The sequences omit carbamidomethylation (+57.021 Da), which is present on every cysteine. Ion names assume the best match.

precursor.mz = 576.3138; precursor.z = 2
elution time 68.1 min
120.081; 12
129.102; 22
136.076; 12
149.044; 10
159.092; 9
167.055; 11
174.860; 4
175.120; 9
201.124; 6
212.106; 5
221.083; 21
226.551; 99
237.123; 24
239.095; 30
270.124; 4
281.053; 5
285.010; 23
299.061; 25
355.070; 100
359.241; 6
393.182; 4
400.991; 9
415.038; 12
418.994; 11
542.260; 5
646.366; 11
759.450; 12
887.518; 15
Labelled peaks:
175.120  y1 +R
359.241  y3 +AI
646.366  y5 +TW
759.450  y6 +L
887.518  y7 +Q
393.182  b3 +TYQ
237.123  a2
136.076  imm. Y
159.092  imm. W
Candidates, best first:
  TYQLTWAIR [0.99]
Modifications: none | Elemental formula: C54H82N14O14 | Share of listed intensity explained: 20% | Order not fixed by the main ion series: T1-Y2, T5-W6, A7-I8

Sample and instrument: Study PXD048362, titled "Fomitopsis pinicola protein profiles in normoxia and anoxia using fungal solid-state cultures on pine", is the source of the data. Sample origin: Fomitopsis pinicola. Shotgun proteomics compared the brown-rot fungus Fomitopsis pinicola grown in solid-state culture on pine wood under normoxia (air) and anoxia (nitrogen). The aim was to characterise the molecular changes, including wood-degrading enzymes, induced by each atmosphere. The digesting enzyme was trypsin. MS used: Orbitrap Exploris 480.